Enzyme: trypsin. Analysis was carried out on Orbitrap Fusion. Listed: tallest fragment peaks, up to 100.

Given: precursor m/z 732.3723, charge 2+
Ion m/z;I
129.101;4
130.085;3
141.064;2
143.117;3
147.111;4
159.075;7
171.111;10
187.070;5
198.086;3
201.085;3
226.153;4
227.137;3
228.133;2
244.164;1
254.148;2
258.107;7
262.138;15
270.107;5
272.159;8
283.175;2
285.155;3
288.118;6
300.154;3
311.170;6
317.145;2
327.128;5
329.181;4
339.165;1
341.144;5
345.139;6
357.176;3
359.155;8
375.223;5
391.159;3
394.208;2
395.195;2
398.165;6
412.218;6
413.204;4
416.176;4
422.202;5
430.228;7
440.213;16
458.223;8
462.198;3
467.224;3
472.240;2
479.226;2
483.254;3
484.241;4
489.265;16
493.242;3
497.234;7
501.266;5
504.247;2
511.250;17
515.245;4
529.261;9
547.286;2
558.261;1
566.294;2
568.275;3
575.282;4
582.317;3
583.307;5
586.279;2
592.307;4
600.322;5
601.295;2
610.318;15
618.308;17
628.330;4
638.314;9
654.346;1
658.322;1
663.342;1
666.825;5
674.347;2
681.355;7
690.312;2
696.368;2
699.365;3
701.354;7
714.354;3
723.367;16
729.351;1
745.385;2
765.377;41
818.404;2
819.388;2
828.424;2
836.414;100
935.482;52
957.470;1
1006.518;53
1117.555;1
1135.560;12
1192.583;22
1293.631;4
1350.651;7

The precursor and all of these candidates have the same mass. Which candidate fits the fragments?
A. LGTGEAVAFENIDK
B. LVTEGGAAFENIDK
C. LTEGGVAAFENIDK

LGTGEAVAFENIDK, option A. The matched b and y ions number 20 for A, 11 for B and 12 for C.

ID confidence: secure, 99%
Labelled peaks: y1 = 147.111, y2 = 262.138, y3 = 375.223, y4 = 489.265, y5 = 618.308, y6 = 765.377, y7 = 836.414, y8 = 935.482, y9 = 1006.518, y10 = 1135.560, y11 = 1192.583, y12 = 1293.631, y13 = 1350.651, b2 = 171.111, b3 = 272.159, b4 = 329.181, b5 = 458.223, b6 = 529.261, b7 = 628.330, b8 = 699.365, y1-H2O = 129.101, y1-NH3 = 130.085, y4-NH3 = 472.240, y7-H2O = 818.404, y7-NH3 = 819.388, y10-H2O = 1117.555, y12-H2O²⁺ = 638.314, y13-H2O²⁺ = 666.825, b3-H2O = 254.148, b4-H2O = 311.170, b5-H2O = 440.213, b6-H2O = 511.250, b7-H2O = 610.318, b8-H2O = 681.355, b9-H2O = 828.424, b10-H2O = 957.470, a2 = 143.117, a3 = 244.164, a5 = 430.228, a6 = 501.266, p-H2O²⁺ = 723.367, int(GT-H2O) = 141.064, int(GT) = 159.075, int(GE) = 187.070, int(EA) = 201.085, int(NI) = 228.133, int(GEA) = 258.107, int(TGE-H2O) = 270.107, int(TGE) = 288.118, int(EAV) = 300.154, int(ENI-H2O) = 339.165, int(GTGE) = 345.139, int(ENI) = 357.176, int(TGEA) = 359.155, int(FEN) = 391.159, int(AFEN) = 462.198, int(FENI) = 504.247